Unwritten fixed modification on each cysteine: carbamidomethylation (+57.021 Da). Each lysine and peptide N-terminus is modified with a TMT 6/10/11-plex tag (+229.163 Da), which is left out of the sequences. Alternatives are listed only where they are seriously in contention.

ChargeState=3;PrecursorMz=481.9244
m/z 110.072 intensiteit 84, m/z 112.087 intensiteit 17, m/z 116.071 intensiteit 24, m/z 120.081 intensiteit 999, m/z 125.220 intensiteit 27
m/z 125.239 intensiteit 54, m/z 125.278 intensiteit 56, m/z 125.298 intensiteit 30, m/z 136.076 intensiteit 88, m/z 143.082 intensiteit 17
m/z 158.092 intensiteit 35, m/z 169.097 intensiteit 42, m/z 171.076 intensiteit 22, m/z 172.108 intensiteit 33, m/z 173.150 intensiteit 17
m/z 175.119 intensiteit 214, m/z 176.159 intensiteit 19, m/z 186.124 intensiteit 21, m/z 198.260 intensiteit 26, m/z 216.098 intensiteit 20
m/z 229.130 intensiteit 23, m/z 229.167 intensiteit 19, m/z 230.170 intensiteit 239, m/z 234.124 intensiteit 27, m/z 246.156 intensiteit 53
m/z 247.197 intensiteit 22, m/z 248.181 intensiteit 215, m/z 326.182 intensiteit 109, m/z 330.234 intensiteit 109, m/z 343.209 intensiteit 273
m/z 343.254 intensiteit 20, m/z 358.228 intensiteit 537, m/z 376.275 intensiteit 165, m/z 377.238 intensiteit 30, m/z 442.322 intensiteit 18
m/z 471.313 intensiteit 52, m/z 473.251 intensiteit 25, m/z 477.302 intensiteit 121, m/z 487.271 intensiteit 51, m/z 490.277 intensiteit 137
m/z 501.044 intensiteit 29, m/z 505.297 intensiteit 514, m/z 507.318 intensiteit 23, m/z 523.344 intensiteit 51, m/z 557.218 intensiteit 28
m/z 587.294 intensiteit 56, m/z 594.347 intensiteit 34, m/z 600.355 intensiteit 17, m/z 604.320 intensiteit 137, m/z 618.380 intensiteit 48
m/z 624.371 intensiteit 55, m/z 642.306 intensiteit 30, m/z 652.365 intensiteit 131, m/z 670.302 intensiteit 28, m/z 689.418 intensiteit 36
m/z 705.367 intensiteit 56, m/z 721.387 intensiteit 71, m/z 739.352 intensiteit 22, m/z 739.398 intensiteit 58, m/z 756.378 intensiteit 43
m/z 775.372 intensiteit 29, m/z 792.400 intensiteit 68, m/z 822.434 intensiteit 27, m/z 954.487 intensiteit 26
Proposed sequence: QFFSTNFPAR [0.99]
Modifications: only the fixed ones | Calculated monoisotopic mass: 1442.7509 Da | Explained intensity: 74% | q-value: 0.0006 | Protein's organism: Gadus morhua | Neutral mass: 1442.751 Da | Order not shown by the fragments: none
Peak annotations: 175.12 (y1) | 246.16 (y2) | 343.21 (y3) | 172.11 (y3++) | 490.28 (y4) | 604.32 (y5) | 705.37 (y6) | 792.40 (y7) | 358.23 (b1) | 505.30 (b2) | 652.37 (b3) | 739.40 (b4) | 954.49 (b6) | 158.09 (y1-NH3) | 229.13 (y2-NH3) | 326.18 (y3-NH3) | 473.25 (y4-NH3) | 587.29 (y5-NH3) | 775.37 (y7-NH3) | 721.39 (b4-H2O) | 822.43 (b5-H2O) | 330.23 (a1) | 477.30 (a2) | 624.37 (a3) | 169.10 (internal PA) | 216.10 (internal TN) | 112.09 (Imm-R-NH3) | 120.08 (Imm-F) | 230.17 (whole tag)

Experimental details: The biological source of the sample is Gadus morhua. Experimental condition: material: liver. Proteins were digested with trypsin. The fragmentation method was HCD, and the measurements were made on Q Exactive.